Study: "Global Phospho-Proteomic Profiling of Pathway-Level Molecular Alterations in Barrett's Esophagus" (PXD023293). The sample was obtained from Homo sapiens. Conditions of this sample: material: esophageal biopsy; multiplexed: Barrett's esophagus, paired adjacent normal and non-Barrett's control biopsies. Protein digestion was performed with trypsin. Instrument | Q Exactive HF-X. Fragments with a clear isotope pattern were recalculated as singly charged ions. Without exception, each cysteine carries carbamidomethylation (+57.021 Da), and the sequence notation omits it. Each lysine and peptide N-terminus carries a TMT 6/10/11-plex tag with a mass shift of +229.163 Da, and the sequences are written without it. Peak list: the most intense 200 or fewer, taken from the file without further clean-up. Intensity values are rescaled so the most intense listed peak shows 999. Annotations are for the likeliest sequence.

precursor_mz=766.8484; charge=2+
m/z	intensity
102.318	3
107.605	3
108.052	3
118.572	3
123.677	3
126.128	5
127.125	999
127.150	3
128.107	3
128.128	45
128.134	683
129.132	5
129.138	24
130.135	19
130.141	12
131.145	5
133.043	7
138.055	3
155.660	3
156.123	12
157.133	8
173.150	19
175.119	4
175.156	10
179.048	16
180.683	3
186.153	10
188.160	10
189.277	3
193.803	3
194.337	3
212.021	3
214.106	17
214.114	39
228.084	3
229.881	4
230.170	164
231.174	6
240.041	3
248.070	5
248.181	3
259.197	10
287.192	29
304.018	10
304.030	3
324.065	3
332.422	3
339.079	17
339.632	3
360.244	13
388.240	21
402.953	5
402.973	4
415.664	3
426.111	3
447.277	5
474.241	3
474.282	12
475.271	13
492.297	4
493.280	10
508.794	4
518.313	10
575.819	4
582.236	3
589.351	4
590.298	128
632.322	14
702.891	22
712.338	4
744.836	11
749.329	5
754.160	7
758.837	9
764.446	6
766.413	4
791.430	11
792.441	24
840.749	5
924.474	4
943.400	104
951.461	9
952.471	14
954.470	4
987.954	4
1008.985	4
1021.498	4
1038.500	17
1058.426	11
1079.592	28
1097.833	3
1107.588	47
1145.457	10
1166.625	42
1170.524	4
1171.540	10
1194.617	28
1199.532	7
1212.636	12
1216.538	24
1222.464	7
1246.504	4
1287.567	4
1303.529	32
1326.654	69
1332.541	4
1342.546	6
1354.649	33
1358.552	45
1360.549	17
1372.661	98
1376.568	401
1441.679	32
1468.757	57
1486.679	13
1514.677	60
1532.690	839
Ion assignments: reporter ion at 126.128, reporter ion at 127.125, reporter ion at 128.128, reporter ion at 128.134, reporter ion at 129.132, reporter ion at 129.138, reporter ion at 130.135, reporter ion at 130.141, reporter ion at 131.145, C(cam) immonium at 133.043, y1 at 179.048, intact tag at 230.170, intact tag+i at 231.174, a1 at 259.197, b1 at 287.192, y2 at 339.079, a2 at 360.244, b2 at 388.240, y3 at 426.111, a3 at 447.277, b5(2+) at 474.282, b3 at 475.271, b4 at 590.298, y5 at 943.400, y6 at 1058.426, a6 at 1079.592, b6 at 1107.588, y7 at 1145.457, a7 at 1166.625, b7 at 1194.617, y8 at 1246.504, a8 at 1326.654, b8 at 1354.649, parent at 1532.690
Best match: GTSDKCSCC (99%)
PTMs: only the fixed ones
Chemical formula: C53[13C]8H103N15[15N]2O22S3
Calculated monoisotopic mass: 1531.6835 Da
Error: -0.8 ppm
Bonds covered: 8 of 8
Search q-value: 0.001
Protein match: Metallothionein-1X (MT1X, P80297)
Residues: 52-60
Measured neutral mass: 1531.682 Da
Order taken from the database: none